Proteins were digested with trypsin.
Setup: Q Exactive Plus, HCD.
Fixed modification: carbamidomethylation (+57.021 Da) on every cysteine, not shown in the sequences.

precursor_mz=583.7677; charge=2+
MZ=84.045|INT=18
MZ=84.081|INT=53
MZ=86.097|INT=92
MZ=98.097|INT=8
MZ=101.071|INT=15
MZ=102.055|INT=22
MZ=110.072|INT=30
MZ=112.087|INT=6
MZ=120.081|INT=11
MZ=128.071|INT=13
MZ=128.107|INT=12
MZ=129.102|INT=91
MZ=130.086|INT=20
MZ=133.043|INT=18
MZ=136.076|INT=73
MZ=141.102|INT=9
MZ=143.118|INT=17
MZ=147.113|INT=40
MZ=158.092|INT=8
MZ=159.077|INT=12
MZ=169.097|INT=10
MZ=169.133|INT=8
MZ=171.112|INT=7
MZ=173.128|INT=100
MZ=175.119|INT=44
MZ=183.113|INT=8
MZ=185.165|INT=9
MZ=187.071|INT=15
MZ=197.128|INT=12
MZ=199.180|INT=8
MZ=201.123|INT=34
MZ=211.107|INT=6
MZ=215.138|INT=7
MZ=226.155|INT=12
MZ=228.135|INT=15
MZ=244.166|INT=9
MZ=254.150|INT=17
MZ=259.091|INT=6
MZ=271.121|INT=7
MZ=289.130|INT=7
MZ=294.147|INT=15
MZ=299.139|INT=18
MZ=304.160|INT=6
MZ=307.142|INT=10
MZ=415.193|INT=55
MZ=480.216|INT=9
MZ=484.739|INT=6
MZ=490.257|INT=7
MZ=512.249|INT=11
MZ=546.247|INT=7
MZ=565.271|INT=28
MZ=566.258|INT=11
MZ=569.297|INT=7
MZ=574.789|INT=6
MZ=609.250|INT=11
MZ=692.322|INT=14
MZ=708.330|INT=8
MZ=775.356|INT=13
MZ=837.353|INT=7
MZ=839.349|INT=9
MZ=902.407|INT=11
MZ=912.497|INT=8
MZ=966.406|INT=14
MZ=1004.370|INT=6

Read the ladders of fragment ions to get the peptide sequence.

The uncharged mass of the precursor at m/z 583.7677 (2+) is 1165.521 Da.

Start at 19.018 (water plus a proton) and follow the y series from the C-terminus:
y1 147.113: +128.095 = K
y2 294.147: +147.034 = M(+15.99)
y? 480.216: +186.069 = possibly W, or A + D, or E + G
y? 609.250: +129.034 = E
y? 708.330: +99.080 = V
y? 837.353: +129.023 = E
y? 966.406: +129.053 = E
Subtract the last y ion from the whole peptide (MH+): 200.12 = possibly L/I + S, or T + V

Together the steps give {200.12}EEVE{186.069}M[Oxidation]K, with each open stretch written as its mass.

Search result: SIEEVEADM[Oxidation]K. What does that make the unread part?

200.12 Da is SI, whose residues add up to 200.116.
186.069 Da is AD, whose residues add up to 186.064.
The whole peptide comes to 1165.517 Da, against 1165.521 measured.

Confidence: secure
Annotation: imm(E-H2O) (84.045), imm(K-NH3) (84.081), imm(L/I) (86.097), imm(E) (102.055), y1-H2O (129.102), y1-NH3 (130.086), y1 (147.113), a2 (173.128), b2-H2O (183.113), b2 (201.123), y2 (294.147), y4 (480.216), y5 (609.250), y6 (708.330), y7 (837.353), y8-CH4SO (902.407), y8 (966.406)